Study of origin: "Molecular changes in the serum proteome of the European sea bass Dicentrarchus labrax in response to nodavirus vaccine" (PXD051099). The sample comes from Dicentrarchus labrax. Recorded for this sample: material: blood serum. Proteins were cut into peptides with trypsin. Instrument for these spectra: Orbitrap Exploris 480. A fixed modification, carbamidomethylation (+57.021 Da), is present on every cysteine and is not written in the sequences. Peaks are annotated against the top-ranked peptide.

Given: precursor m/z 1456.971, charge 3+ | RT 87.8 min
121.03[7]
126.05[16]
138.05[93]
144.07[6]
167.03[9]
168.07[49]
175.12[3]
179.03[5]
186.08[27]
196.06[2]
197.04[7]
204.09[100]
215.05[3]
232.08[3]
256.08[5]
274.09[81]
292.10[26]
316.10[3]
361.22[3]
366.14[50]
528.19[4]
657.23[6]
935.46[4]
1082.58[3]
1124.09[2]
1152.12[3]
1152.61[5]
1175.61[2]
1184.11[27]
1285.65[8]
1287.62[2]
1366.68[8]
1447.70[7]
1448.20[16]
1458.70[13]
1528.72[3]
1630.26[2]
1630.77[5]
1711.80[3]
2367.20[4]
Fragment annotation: none made
Call: unassigned
Precursor neutral mass: 4367.891 Da